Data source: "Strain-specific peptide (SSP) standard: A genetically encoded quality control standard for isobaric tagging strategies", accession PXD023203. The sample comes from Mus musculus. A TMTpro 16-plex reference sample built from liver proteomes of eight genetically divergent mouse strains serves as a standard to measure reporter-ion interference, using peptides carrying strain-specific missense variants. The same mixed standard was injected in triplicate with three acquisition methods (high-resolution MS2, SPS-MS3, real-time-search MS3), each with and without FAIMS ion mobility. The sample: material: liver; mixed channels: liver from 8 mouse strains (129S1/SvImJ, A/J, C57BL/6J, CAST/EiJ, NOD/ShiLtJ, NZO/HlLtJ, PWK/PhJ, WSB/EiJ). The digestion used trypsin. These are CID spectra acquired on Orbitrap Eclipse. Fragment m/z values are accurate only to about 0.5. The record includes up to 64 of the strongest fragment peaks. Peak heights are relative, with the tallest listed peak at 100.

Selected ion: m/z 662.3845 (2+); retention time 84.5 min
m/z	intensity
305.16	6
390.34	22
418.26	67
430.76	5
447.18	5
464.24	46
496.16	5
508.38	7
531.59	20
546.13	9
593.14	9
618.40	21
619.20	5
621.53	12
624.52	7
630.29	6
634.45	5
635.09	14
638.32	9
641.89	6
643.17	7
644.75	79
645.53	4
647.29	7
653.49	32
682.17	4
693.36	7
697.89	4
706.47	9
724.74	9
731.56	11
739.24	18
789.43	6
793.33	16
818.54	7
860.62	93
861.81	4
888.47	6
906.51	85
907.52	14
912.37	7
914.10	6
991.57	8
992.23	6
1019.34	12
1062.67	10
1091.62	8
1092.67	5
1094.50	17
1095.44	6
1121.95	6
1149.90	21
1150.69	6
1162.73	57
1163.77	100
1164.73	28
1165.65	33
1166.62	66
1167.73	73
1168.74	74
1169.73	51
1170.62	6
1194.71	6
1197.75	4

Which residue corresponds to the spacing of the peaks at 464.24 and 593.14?
The gap equals 128.90 and corresponds to glutamate (E), which has a residue mass of 129.04.

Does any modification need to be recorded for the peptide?
Yes. What should be reported: a TMTpro tag on the N-terminus.

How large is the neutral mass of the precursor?
Neutral mass: 1322.754 Da; formula: (m/z − 1.00728) × 2.

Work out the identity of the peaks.
860.62 [b5], 906.51 [y8], 418.26 [b1], 464.24 [y4], 653.49 [precursor-H2O++], 390.34 [a1], 618.40 [b3], 1149.90 [b8], 531.59 [b2], 793.33 [y7], 907.52 [y8 M+1], 731.56 [b4], 1062.67 [b7], 593.14 [y5], 706.47 [y6], 991.57 [b6], 888.47 [y8-H2O], 447.18 [y4-NH3], 619.20 [b3 M+1], 861.81 [b5 M+1]

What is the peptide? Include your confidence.
#1 (+304.21)-ILSLEMASR	very strong

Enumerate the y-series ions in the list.
y4, y5, y6, y7 and y8.